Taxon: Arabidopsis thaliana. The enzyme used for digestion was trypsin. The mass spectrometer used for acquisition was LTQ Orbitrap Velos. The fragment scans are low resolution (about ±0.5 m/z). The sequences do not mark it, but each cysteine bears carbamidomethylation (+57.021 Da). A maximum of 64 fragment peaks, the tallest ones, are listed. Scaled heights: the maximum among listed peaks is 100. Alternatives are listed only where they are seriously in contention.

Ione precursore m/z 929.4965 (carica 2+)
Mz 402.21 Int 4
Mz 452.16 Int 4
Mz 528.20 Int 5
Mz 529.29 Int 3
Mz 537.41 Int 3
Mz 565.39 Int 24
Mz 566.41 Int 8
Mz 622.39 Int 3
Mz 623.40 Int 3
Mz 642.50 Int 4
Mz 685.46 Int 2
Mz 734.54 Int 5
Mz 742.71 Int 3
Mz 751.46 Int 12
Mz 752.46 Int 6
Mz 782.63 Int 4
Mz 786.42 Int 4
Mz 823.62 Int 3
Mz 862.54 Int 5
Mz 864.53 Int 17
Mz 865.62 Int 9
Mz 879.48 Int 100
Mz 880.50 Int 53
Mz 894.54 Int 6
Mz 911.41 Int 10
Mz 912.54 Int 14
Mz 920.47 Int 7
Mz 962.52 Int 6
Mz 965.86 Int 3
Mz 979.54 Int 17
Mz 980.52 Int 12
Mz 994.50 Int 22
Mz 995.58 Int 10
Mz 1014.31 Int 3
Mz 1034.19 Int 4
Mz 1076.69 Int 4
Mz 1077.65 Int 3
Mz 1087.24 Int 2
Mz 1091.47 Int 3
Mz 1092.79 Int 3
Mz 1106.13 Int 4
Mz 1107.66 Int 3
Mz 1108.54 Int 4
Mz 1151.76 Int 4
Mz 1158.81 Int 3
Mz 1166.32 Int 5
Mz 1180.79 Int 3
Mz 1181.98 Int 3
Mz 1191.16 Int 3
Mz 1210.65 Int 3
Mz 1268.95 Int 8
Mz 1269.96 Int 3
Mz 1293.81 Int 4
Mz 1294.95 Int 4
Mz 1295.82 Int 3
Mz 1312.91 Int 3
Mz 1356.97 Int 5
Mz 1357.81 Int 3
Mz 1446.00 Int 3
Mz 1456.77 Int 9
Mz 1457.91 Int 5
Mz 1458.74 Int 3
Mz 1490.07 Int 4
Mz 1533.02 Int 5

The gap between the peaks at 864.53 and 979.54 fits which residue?
The peaks are 115.01 apart, matching aspartate (D) with residue mass 115.03.

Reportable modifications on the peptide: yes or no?
Yes, it is modified: cyclisation to pyroglutamate on the N-terminus.

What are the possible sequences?
[Gln->pyro-Glu]-QLLNLGELDPPPWLNR - 99%

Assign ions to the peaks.
y3 +LNR at 402.21; y5 +PW at 685.46; y7 +PP at 879.48; y8 +D at 994.50; y9 +L at 1107.66; y11 +GE at 1293.81; b4 at 452.16; b5 +L at 565.39; b6 +G at 622.39; b7 +E at 751.46; b8 +L at 864.53; b9 +D at 979.54; b10 +P at 1076.69; b13 +PPW at 1456.77; y7-NH3 at 862.54; b7-NH3 at 734.54; b9-NH3 at 962.52; a5 at 537.41; b5+i at 566.41; b7+i at 752.46; b8+i at 865.62; y7+i at 880.50; b9+i at 980.52; y8+i at 995.58; b10+i at 1077.65; y11+i at 1294.95; b13+i at 1457.91

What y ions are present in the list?
y3, y5, y7, y8, y9 and y11.

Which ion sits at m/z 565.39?
m/z 565.39 is labelled b5, which refers to the first 5 residues (QLLNL), charge 1+.